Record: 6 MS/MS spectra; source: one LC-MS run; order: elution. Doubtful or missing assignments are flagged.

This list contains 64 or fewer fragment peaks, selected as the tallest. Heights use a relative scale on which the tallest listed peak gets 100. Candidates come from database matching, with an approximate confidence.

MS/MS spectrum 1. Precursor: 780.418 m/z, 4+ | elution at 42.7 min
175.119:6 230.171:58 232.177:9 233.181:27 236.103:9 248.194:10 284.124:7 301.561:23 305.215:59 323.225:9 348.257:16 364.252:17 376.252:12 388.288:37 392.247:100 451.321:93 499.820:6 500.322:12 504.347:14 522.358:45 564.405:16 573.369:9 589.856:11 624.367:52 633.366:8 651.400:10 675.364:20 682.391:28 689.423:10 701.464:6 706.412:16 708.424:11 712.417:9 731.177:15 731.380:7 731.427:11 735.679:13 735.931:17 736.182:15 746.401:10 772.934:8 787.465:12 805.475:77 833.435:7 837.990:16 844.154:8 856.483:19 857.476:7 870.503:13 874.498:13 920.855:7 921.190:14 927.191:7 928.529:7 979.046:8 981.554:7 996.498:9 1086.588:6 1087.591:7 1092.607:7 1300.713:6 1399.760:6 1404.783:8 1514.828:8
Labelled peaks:
  284.124 PGE internal
  305.215 intact tag
  364.252 a1
  392.247 b1
  451.321 y1
  504.347 y2-H2O
  522.358 y2
  589.856 b6(2+)
  624.367 b7-H3PO4(2+)
  651.400 y3
  675.364 b4
  689.423 y8-H3PO4(2+)
  708.424 y4
  746.401 b5
  772.934 b10-H3PO4(2+)
  787.465 y5-H2O
  805.475 y5
  837.990 y11-H3PO4(2+)
  874.498 y6-H3PO4
  1404.783 y7
Candidate peptides:
* [TMTpro]-SPGEAK[TMTpro]S[Phospho]PAEAK[TMTpro]S[Phospho]PGEAK[TMTpro] picked at isotope +1 [almost certain]
Mods: a TMTpro tag on the N-terminus, a TMTpro tag on K6, phosphorylation on S7, a TMTpro tag on K12, phosphorylation on S13 and a TMTpro tag on K18; Bond coverage: 10 of 17

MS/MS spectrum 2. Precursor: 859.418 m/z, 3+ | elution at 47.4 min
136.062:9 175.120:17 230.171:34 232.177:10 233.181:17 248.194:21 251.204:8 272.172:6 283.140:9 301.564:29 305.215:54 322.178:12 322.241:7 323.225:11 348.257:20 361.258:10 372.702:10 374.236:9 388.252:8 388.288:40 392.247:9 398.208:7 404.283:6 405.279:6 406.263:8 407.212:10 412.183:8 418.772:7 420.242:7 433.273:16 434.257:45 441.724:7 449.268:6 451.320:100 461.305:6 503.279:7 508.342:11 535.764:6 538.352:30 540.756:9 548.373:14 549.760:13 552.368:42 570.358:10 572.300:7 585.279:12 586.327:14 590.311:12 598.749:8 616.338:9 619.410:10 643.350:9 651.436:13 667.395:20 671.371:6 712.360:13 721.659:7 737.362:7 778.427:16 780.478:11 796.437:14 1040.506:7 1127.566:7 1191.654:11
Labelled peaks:
  283.140 PGQ internal
  305.215 intact tag
  322.178 b4(2+)
  372.702 b5(2+)
  407.212 b6-H3PO4(2+)
  412.183 PGQE internal
  449.268 b2
  451.320 y1
  538.352 y2
  586.327 b3
  598.749 b9-H2O(2+)
  643.350 b4
  651.436 y3
  780.478 y4
  1191.654 y8
Candidate peptides:
* [TMTpro]-GSHGTS[Phospho]SSEAVPGQEELSK[TMTpro] picked at isotope +1 [about even]
* [TMTpro]-GSHGTS[Phospho]SSEAVPGQ[Deamidated]EELSK[TMTpro] [less likely]
* [TMTpro]-GSHGT[Phospho]SSSEAVPGQEELSK[TMTpro] picked at isotope +1 [less likely]
* [TMTpro]-GSHGTSS[Phospho]SEAVPGQEELSK[TMTpro] picked at isotope +1 [less likely]

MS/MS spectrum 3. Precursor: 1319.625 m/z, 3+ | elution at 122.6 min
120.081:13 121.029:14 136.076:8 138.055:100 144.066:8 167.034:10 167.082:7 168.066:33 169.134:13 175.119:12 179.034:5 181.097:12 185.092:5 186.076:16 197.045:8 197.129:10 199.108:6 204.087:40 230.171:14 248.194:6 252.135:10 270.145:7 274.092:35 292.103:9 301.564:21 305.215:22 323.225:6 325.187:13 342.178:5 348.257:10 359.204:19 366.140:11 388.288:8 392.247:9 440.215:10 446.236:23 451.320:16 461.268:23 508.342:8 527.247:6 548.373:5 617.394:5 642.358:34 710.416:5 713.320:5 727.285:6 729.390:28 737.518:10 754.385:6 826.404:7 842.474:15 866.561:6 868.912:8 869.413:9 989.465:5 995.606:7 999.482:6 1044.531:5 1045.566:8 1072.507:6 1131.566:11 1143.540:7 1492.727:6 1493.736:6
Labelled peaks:
  136.076 imm(Y)
  175.119 y1
  252.135 PTA-H2O internal
  270.145 PTA internal
  305.215 intact tag
  325.187 PVQ internal
  342.178 y3-NH3
  359.204 y3
  392.247 b1
  440.215 PVQD internal
  446.236 y4
  461.268 b2-H3PO4
  527.247 PVQDS internal
  642.358 y6
  713.320 b4
  729.390 y7
  826.404 b5
  842.474 y8
  989.465 b6
  1044.531 y10
  1072.507 b7-H3PO4
  1131.566 y11
  1143.540 b8-H3PO4
  1492.727 y14
  1493.736 y14 13C
Candidate peptides:
* [TMTpro]-SS[Phospho]PGLYT[Phospho]APVQDSLQPTAVSPTYSSDISPVSPSR picked at isotope +1 [about even]
* [TMTpro]-SS[Phospho]PGLYTAPVQDSLQPTAVS[Phospho]PTYSSDISPVSPSR picked at isotope +1 [less likely]
* [TMTpro]-SS[Phospho]PGLYTAPVQDS[Phospho]LQPTAVSPTYSSDISPVSPSR picked at isotope +1 [less likely]
The peaks do not settle the modification site.

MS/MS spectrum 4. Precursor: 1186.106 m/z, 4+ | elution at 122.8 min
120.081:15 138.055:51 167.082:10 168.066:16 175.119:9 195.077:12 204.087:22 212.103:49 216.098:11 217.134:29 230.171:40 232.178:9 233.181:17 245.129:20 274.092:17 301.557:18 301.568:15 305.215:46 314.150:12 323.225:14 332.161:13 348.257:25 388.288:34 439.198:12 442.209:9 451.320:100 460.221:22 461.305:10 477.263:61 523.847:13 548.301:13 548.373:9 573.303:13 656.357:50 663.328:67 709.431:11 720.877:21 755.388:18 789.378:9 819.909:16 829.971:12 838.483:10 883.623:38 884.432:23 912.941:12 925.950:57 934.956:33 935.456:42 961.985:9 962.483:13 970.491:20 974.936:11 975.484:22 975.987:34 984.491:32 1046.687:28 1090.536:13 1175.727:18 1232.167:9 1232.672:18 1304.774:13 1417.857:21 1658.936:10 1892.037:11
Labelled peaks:
  120.081 imm(F)
  212.103 PN internal
  216.098 SQ internal
  217.134 PF-CO internal
  245.129 PF internal
  305.215 intact tag
  314.150 PFS-H2O internal
  332.161 PFS internal
  451.320 y1
  460.221 PFSQ internal
  477.263 b2
  523.847 y3(2+)
  548.301 b3
  573.303 PFSQL internal
  656.357 b7(2+)
  663.328 b4
  709.431 y6(2+)
  720.877 b8(2+)
  755.388 b9-H3PO4(2+)
  819.909 b10-H3PO4(2+)
  883.623 y2
  884.432 b11-H3PO4(2+)
  934.956 b12-H3PO4(2+)
  935.456 b12-H3PO4(2+) 13C
  974.936 b12-H2O(2+)
  984.491 b13-H3PO4(2+)
  1046.687 y3
  1175.727 y4
  1232.167 y15(2+)
  1232.672 y15(2+) 13C
  1304.774 y5
  1417.857 y6
Candidate peptides:
* [TMTpro]-GDADTK[TMTpro]DES[Phospho]EETVPNPFSQLTDQELEEYK[TMTpro]K[TMTpro] picked at isotope +2 [almost certain]
Mods: a TMTpro tag on the N-terminus, a TMTpro tag on K6, phosphorylation on S9, a TMTpro tag on K29 and a TMTpro tag on K30; Bond coverage: 12 of 29

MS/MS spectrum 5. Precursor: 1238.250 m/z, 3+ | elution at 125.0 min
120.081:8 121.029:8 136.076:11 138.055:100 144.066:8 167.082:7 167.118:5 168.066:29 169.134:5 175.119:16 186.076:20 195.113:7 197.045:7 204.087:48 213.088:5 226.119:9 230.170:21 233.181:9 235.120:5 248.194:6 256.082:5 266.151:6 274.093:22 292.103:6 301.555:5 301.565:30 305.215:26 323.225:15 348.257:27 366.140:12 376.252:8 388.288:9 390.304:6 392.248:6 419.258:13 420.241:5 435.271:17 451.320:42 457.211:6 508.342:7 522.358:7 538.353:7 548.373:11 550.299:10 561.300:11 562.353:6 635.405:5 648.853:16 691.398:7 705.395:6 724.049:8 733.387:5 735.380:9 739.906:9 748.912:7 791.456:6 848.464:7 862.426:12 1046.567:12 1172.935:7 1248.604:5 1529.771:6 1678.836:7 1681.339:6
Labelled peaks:
  136.076 imm(Y)
  175.119 y1
  305.215 intact tag
  561.300 y5
  648.853 b9-H3PO4(2+)
  705.395 b10-H3PO4(2+)
  733.387 y7
  748.912 b11-H3PO4(2+)
  862.426 y8
  1248.604 y12
Candidate peptides:
* [TMTpro]-GQEQNPRLS[Phospho]ISLPSYES[Phospho]LTGLDEATPTSTR picked at isotope +1 [less likely]
* [TMTpro]-GQEQNPRLS[Phospho]ISLPS[Phospho]YESLTGLDEATPTSTR picked at isotope +1 [less likely]
* [TMTpro]-GQEQNPRLS[Phospho]ISLPSY[Phospho]ESLTGLDEATPTSTR picked at isotope +1 [less likely]
The peaks do not settle the modification site.

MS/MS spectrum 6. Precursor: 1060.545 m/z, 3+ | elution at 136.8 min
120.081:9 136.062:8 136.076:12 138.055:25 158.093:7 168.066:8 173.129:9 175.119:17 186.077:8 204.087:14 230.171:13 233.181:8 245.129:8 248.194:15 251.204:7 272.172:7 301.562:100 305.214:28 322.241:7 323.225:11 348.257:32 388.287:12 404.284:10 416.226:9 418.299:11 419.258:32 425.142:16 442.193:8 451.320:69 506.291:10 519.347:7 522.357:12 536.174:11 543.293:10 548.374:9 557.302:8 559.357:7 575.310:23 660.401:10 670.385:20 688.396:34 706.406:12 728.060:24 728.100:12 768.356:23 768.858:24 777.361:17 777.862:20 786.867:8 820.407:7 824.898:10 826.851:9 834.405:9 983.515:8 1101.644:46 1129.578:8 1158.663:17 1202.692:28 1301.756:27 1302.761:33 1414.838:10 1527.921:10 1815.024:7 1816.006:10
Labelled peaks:
  120.081 imm(F)
  158.093 y1-NH3
  175.119 y1
  305.214 intact tag
  419.258 b1
  425.142 HGDD internal
  506.291 b2
  543.293 PFAQV internal
  559.357 y5
  575.310 b3-H2O
  688.396 b4-H2O
  706.406 b4
  777.361 b12-H3PO4(2+)
  777.862 b12-H3PO4(2+) 13C
  1101.644 y10
  1129.578 b8-H3PO4
  1202.692 y11
  1301.756 y12
  1302.761 y12 13C
  1414.838 y13
  1527.921 y14
Candidate peptides:
* [TMTpro]-NSSLPS[Phospho]EQHGDDLIVTPFAQVLASLR picked at isotope +1 [more likely than not]
* [TMTpro]-NSS[Phospho]LPSEQHGDDLIVTPFAQVLASLR picked at isotope +1 [less likely]
The peaks do not settle the modification site.

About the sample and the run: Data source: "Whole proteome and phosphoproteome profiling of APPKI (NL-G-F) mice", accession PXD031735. Sample: Mus musculus. Cleaved with trypsin. Run on Q Exactive HF, fragmented with HCD.